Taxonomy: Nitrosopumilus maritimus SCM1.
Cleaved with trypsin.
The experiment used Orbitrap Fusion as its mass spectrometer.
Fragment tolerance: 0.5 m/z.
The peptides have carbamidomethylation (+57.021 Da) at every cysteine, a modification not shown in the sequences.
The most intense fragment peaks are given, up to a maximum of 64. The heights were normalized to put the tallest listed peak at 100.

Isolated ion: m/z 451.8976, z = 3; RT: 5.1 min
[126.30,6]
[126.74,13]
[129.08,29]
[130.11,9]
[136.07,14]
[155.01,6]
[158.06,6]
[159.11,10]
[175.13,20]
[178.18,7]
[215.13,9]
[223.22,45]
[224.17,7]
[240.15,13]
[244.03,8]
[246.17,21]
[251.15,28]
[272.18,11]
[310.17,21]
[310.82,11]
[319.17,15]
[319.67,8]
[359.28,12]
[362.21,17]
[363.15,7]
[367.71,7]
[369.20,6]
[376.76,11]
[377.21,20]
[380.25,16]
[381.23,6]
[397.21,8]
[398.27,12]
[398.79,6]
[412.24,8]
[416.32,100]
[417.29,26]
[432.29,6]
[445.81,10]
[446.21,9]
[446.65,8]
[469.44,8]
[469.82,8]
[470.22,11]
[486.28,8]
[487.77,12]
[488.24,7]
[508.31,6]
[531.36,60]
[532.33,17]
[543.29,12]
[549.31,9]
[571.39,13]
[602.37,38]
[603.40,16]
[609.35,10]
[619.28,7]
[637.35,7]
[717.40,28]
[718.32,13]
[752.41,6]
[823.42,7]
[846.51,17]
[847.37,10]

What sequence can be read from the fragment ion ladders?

The precursor at m/z 451.8976, charge 3+, has a neutral mass of 1352.671 Da.

y series, C-terminal residue first, counted from water plus a proton (19.018):
y1 175.13: +156.11 = R
y2 246.17: +71.04 = A
y3 359.28: +113.11 = L/I
y4 416.32: +57.04 = G
y5 531.36: +115.04 = D
y6 602.37: +71.01 = A
y7 717.40: +115.03 = D
y8 846.51: +129.11 = E
Taking the last y ion from MH+ leaves 507.17 = residues not identified by this step

We read the b series from the N-terminus, starting from a proton (1.007):
b2 251.15: +250.14 = a gap, perhaps H + L/I, or S + Y
b3 380.25: +129.10 = E
b4 508.31: +128.06 = K/Q
b5 637.35: +129.04 = E
b6 752.41: +115.06 = D
b7 823.42: +71.01 = A

These steps get as far as [gap 250.14]E(K/Q)EDADGLAR, leaving the gaps open. L stands for leucine or isoleucine, which have the same mass.

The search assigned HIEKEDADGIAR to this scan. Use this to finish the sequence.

HI accounts for the 250.14 gap (calc. 250.143).
The peptide's calculated mass is 1352.668 Da.

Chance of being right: 0.99
Labelled peaks: b2++ (126.30); y1-NH3 (158.06); y1 (175.13); a2 (223.22); y2 (246.17); b2 (251.15); b5++ (319.17); y3 (359.28); b3-H2O (362.21); b6-H2O++ (367.71); b6++ (376.76); b3 (380.25); b3 M+1 (381.23); y4-H2O (398.27); b7++ (412.24); y4 (416.32); y4 M+1 (417.29); p-H2O+++ (446.21); b8++ (469.82); y9++ (487.77); b4 (508.31); y5 (531.36); y5 M+1 (532.33); y6 (602.37); y6 M+1 (603.40); b5-H2O (619.28); b5 (637.35); y7 (717.40); y7 M+1 (718.32); b6 (752.41); b7 (823.42); y8 (846.51); y8 M+1 (847.37)